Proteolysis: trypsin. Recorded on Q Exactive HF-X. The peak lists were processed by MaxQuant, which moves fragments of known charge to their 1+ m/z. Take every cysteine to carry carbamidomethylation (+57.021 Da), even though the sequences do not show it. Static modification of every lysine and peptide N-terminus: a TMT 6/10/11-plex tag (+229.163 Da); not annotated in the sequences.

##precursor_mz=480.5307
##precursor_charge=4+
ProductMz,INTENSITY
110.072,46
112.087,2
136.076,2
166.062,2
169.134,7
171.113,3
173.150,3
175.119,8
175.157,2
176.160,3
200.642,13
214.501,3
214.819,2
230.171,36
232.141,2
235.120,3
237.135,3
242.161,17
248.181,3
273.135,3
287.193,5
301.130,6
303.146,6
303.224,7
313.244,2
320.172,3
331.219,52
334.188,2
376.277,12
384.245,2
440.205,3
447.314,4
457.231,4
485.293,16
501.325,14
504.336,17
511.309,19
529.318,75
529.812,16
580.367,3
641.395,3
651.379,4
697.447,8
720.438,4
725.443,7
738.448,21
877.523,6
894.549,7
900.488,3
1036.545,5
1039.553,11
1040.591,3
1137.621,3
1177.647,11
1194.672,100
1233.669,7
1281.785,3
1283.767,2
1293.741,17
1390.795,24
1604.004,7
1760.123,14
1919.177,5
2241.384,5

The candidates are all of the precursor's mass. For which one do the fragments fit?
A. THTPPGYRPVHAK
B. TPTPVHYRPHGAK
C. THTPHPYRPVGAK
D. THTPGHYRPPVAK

Choice B (TPTPVHYRPHGAK).

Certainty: high, 99%
Matched peaks: {"376.277": "y1", "447.314": "y2", "504.336": "y3", "641.395": "y4", "738.448": "y5", "894.549": "y6", "1194.672": "y8", "1293.741": "y9", "1390.795": "y10", "331.219": "b1", "529.318": "b3", "725.443": "b5", "877.523": "y6-NH3", "1040.591": "y7-NH3", "1177.647": "y8-NH3", "511.309": "b3-H2O", "303.224": "a1", "501.325": "a3", "697.447": "a5", "235.120": "PH internal", "237.135": "VH internal", "273.135": "HY-CO internal", "301.130": "HY internal", "320.172": "YR internal", "334.188": "PVH internal", "457.231": "HYR internal", "110.072": "Imm-H", "112.087": "Imm-R-NH3", "136.076": "Imm-Y", "230.171": "tag ion"}